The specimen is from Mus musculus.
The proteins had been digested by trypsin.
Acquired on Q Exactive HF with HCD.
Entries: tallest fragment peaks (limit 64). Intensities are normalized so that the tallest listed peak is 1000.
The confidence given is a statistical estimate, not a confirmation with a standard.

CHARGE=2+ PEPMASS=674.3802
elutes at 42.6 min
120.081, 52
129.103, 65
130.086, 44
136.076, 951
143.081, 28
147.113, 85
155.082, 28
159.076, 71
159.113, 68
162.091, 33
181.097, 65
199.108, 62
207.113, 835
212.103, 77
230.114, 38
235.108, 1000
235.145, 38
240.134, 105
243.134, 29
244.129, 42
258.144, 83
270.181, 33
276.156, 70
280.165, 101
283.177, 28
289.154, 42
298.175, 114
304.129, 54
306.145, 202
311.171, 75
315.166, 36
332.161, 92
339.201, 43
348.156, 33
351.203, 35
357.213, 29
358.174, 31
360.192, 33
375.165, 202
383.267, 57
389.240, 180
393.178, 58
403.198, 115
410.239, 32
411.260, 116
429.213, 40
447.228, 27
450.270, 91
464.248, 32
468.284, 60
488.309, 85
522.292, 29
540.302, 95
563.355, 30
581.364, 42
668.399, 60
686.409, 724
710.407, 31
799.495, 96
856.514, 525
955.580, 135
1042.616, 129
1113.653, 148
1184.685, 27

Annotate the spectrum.
ion	m/z
y(1) +K	147.11
y(2) +E	276.16
y(3) +L	389.24
y(4) +V	488.31
y(6) +PT	686.41
y(7) +L	799.50
y(8) +G	856.51
y(9) +V	955.58
y(10) +S	1042.62
y(11) +A	1113.65
y(12) +A	1184.69
b(2) +YA	235.11
b(3) +A	306.15
b(4) +S	393.18
y(1)-H2O	129.10
y(1)-NH3	130.09
y(2)-H2O	258.14
y(6)-H2O	668.40
b(4)-H2O	375.17
a(2)	207.11
internal AA	143.08
internal AS	159.08
internal PT-H2O	181.10
internal PT	199.11
internal AAS-H2O	212.10
internal AAS	230.11
internal LE	243.13
internal SVG	244.13
internal VGL	270.18
internal PTV-H2O	280.17
internal PTV	298.18
internal ASVG	315.17
internal SVGL	357.21
internal LPTV	411.26
internal PTVLE	540.30
Imm-Y	136.08

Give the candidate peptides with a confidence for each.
{"YAASVGLPTVLEK": "99%"}

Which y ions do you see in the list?
y1, y2, y3, y4, y6, y7, y8, y9, y10, y11 and y12.

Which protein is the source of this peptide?
Peroxisomal bifunctional enzyme (Ehhadh, Q9DBM2), residues 661 to 673.

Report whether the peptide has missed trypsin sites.
No.